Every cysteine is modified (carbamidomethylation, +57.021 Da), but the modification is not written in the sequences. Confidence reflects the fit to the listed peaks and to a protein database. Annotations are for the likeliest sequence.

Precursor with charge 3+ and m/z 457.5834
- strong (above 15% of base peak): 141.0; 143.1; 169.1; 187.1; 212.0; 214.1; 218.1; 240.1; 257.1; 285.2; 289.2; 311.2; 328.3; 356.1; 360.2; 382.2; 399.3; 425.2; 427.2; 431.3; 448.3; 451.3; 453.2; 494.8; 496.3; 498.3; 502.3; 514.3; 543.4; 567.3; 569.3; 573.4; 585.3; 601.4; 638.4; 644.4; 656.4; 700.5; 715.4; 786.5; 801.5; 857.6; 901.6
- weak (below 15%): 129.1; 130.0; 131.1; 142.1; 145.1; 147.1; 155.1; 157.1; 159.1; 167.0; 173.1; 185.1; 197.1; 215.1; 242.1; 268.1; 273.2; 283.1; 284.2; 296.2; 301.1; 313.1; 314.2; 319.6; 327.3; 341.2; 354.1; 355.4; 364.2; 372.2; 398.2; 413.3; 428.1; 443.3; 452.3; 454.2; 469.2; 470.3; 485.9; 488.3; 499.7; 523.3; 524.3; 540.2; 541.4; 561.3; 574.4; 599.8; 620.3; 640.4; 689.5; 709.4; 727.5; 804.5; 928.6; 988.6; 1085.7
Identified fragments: 185.1 [y1 +R[+10.0083]], 573.4 [y5], 644.4 [y6 +A], 715.4 [y7 +A], 901.6 [y9 +VS], 451.3 [y9++], 470.3 [b4], 569.3 [b5 +V], 285.2 [b5++], 656.4 [b6 +S], 727.5 [b7 +A], 364.2 [b7++], 443.3 [b9++ +AS], 296.2 [y2-H2O]
Likeliest peptide: K[+8.0142]SFVVSAASATER[+10.0083]
P(correct): 0.99
Competing matches: n/a
Modifications: a heavy SILAC label on K1 and a heavy SILAC label on R13
Elemental formula: C46[13C]12H97N11[15N]6O20
Monoisotopic mass: 1369.7320 Da
Explained intensity: 23%
Bond coverage: 7 of 12
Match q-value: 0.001
Observed mass: 1369.728 Da
Stretches of unproven order: K1-V4, A10-E12

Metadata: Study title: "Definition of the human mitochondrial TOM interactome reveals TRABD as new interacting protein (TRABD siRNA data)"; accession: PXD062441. Derived from Homo sapiens. Cleaved with trypsin. Run on Orbitrap Ascend, fragmented with HCD. Low-resolution MS/MS; allow 0.5 m/z on fragment masses.